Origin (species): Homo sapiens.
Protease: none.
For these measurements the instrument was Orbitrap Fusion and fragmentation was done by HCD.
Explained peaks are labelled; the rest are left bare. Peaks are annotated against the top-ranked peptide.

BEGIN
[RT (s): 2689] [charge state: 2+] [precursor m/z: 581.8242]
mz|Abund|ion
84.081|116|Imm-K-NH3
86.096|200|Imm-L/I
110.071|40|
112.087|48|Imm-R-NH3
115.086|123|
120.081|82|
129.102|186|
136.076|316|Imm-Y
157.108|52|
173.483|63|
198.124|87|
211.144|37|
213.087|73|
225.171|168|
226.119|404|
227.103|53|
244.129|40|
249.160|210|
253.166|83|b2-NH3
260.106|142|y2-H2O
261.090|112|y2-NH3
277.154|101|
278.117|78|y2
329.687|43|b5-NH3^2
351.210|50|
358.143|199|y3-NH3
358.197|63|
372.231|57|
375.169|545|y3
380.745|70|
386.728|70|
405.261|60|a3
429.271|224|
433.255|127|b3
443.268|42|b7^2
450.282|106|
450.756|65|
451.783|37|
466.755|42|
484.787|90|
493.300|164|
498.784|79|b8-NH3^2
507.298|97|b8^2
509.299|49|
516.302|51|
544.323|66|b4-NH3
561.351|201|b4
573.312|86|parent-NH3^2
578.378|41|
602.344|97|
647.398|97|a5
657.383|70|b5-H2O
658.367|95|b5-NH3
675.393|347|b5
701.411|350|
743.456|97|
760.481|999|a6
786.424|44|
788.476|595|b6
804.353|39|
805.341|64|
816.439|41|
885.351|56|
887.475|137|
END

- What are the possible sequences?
  #1 RLYKNIPQM - 0.99

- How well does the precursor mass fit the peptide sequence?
  We calculate m/z 581.8237, so the error is +0.9 ppm.